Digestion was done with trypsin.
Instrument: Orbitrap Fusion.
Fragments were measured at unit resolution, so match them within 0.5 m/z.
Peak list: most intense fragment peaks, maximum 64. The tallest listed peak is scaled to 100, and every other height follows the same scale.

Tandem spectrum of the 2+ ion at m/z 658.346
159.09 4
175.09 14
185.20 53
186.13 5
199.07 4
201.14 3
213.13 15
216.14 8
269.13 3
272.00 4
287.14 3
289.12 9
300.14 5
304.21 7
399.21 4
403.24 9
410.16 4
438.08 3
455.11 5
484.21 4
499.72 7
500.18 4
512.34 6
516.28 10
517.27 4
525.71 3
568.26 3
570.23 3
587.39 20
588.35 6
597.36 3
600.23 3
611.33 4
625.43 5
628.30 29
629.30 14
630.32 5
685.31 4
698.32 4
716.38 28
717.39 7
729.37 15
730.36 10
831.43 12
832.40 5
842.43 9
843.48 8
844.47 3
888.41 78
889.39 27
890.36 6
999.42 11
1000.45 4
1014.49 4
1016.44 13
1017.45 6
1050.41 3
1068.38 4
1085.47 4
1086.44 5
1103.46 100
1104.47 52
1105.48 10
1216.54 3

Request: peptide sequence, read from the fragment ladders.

For precursor m/z 658.346 and charge 2+: neutral mass 1314.677 Da.

Stepping through the y ions from the C-terminus, beginning from water plus a proton (19.018):
y1 175.09: +156.07 = R
y2 304.21: +129.12 = E
y3 403.24: +99.03 = V
y4 516.28: +113.04 = L/I
y5 587.39: +71.11 = A
y6 716.38: +128.99 = E
y7 831.43: +115.05 = D
y8 888.41: +56.98 = G
y9 1016.44: +128.03 = K/Q
y10 1103.46: +87.02 = S
y11 1216.54: +113.08 = L/I
Last y ion to whole peptide (MH+): 99.14 = V

b ions: N-terminus first, starting mass one proton (1.007):
b2 213.13: +212.12 = a gap (could be D + P, or L/I + V, in either order)
b3 300.14: +87.01 = S
b ion 600.23: +300.09 = a gap (could be H + Y, or N + W, in either order)
b ion 729.37: +129.14 = E

The matching sequence is VISQGDEALVER, which has a calculated mass of 1314.678 Da. Caveat: nothing in these steps tells L from I or K from Q.

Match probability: 0.99
Fragment annotation: y1 at 175.09 | y2 at 304.21 | y3 at 403.24 | y4 at 516.28 | y5 at 587.39 | y6 at 716.38 | y7 at 831.43 | y8 at 888.41 | y9 at 1016.44 | y10 at 1103.46 | y11 at 1216.54 | b2 at 213.13 | b3 at 300.14 | b6 at 600.23 | b7 at 729.37 | y2-NH3 at 287.14 | y5-NH3 at 570.23 | y6-H2O at 698.32 | y9-NH3 at 999.42 | y10-H2O at 1085.47 | y10-NH3 at 1086.44 | b4-H2O at 410.16 | a2 at 185.20 | y4 isotope at 517.27 | y5 isotope at 588.35 | y6 isotope at 717.39 | y7 isotope at 832.40 | y8 isotope at 889.39 | y9-NH3 isotope at 1000.45 | y9 isotope at 1017.45 | y10 isotope at 1104.47